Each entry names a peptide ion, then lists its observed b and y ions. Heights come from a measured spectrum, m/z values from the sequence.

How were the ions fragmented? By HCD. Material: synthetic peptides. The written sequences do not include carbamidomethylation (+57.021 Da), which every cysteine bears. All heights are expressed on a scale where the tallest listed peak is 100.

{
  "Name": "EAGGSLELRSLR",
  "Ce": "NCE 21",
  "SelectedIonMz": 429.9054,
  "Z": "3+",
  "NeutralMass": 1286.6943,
  "msms": [[175.119, 2, "y1"], [201.087, 2, "b2"], [266.172, 1, "y4 2+"], [322.714, 11, "y5 2+"], [387.235, 23, "y6 2+"], [443.777, 34, "y7 2+"], [487.293, 39, "y8 2+"], [515.804, 20, "y9 2+"], [544.315, 100, "y10 2+"], [579.833, 7, "y11 2+"]]
}

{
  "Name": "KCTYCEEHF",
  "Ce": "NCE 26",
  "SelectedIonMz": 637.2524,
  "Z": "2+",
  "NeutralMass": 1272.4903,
  "msms": [[166.086, 13, "y1"], [281.119, 3, "y4 2+"], [289.133, 19, "b2"], [303.145, 40, "y2"], [390.181, 4, "b3"], [432.188, 15, "y3"], [553.244, 6, "b4"], [554.713, 100, "b8 2+"], [561.230, 6, "y4"], [573.205, 19, "y8 2+"], [713.275, 5, "b5"], [721.261, 10, "y5"], [842.317, 10, "b6"], [884.324, 14, "y6"], [971.360, 31, "b7"], [985.372, 39, "y7"], [1108.419, 5, "b8"], [1145.403, 54, "y8"]]
}

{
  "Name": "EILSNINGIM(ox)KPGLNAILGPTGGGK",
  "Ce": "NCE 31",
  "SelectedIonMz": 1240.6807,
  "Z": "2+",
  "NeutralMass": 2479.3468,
  "msms": [[204.134, 4, "y2"], [243.134, 15, "b2"], [261.156, 9, "y3"], [318.177, 15, "y4"], [356.218, 8, "b3"], [419.225, 5, "y5"], [516.278, 41, "y6"], [557.293, 13, "b5"], [573.299, 100, "y7"], [670.377, 14, "b6"], [686.383, 62, "y8"], [799.467, 15, "y9"], [841.441, 14, "b8"], [841.451, 14, "b16 2+"], [848.974, 6, "y18 2+"], [870.504, 12, "y10"], [905.996, 12, "y19 2+"], [954.525, 16, "b9"], [954.535, 16, "b18 2+"], [962.538, 9, "y20 2+"], [984.547, 11, "y11"], [1019.559, 7, "y21 2+"], [1063.075, 14, "y22 2+"], [1119.617, 15, "y23 2+"], [1154.653, 4, "y13"], [1229.656, 4, "b11"], [1251.706, 84, "y14"], [1379.801, 16, "y15"], [1526.836, 16, "y16"], [1696.941, 10, "y18"], [1794.978, 9, "b17"], [1810.984, 6, "y19"], [1908.062, 6, "b18"]]
}

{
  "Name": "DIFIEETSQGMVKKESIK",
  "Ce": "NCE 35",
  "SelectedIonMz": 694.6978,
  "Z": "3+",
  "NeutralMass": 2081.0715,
  "msms": [[147.113, 88, "y1"], [229.118, 100, "b2"], [260.197, 22, "y2"], [347.229, 21, "y3"], [376.187, 49, "b3"], [476.271, 17, "y4"], [574.329, 11, "y10 2+"], [604.366, 21, "y5"], [617.845, 27, "y11 2+"], [668.369, 35, "y12 2+"], [732.461, 18, "y6"], [732.890, 36, "y13 2+"], [797.411, 84, "y14 2+"], [831.530, 11, "y7"], [853.953, 41, "y15 2+"], [927.487, 33, "y16 2+"], [1019.592, 27, "y9"], [1234.682, 7, "y11"], [1335.730, 5, "y12"]]
}